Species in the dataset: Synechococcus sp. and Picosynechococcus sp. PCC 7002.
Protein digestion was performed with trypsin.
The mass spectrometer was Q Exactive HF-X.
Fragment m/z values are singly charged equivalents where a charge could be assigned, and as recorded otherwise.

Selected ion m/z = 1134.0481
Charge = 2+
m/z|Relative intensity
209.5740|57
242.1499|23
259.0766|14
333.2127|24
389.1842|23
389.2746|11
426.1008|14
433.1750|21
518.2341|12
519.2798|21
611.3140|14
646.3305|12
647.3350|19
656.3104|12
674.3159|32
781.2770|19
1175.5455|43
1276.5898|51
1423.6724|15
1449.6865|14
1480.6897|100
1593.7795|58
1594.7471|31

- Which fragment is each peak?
  - y3, 333.2127
- y5, 519.2798
- y6, 647.3350
- y11, 1175.5455
- y12, 1276.5898
- y13, 1423.6724
- y14, 1480.6897
- y15, 1593.7795
- b3, 242.1499
- b4, 389.1842
- b5, 518.2341
- b7, 674.3159
- b7-H2O, 656.3104
- int(M[Oxidation]EGV), 433.1750

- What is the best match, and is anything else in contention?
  {"AGLM[Oxidation]EGVLGFTGEENVQGESVK": "99%"}